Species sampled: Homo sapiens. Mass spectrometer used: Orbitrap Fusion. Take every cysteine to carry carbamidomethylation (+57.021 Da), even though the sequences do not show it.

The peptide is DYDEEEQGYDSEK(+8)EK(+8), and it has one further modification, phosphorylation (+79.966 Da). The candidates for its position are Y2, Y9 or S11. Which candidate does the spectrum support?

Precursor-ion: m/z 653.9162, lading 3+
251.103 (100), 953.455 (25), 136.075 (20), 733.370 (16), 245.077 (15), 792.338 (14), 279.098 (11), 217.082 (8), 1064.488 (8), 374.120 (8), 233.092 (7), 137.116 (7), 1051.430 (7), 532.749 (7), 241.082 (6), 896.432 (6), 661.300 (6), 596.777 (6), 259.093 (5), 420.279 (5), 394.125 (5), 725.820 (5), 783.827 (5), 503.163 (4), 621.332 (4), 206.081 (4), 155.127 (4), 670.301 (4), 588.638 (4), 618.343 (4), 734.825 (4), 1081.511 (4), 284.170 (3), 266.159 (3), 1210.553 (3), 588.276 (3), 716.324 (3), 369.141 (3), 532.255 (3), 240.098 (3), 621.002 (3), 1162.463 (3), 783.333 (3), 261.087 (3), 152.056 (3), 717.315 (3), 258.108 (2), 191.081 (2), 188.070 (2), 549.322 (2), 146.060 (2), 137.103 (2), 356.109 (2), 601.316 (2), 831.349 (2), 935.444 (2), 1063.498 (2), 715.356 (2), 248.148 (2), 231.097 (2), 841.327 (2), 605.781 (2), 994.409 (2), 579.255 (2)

The site turns out to be S11: DYDEEEQGYDS(ph)EK(+8)EK(+8). Evidence: y5 at 716.324 and y6 at 831.349. Fits S11. Does not fit Y9. Localization to S11 is in line with b2 at 279.098, b3 at 394.125 and y8 at 1051.430; localization to Y2 is not.

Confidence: 99%
Assignments: [(136.08, "immonium Y"), (137.12, "y1-H2O"), (155.13, "y1"), (217.08, "internal DE-CO"), (231.10, "internal EE-CO"), (240.10, "internal EQ-H2O"), (241.08, "internal EE-H2O"), (245.08, "internal DE"), (251.10, "a2"), (258.11, "internal EQ"), (259.09, "internal EE"), (261.09, "b2-H2O"), (266.16, "y2-H2O"), (279.10, "b2"), (284.17, "y2"), (356.11, "internal DEE-H2O"), (374.12, "internal DEE"), (394.13, "b3"), (420.28, "y3"), (503.16, "internal DEEE"), (549.32, "y4"), (605.78, "y10-H3PO4^2"), (618.34, "y5-H3PO4"), (670.30, "y11-H3PO4^2"), (716.32, "y5"), (717.32, "y5 isotope"), (733.37, "y6-H3PO4"), (734.83, "y12-H3PO4^2"), (792.34, "y13-H3PO4^2"), (831.35, "y6"), (841.33, "y13^2"), (896.43, "y7-H3PO4"), (953.46, "y8-H3PO4"), (994.41, "y7"), (1051.43, "y8"), (1081.51, "y9-H3PO4"), (1162.46, "y9-NH3"), (1210.55, "y10-H3PO4")]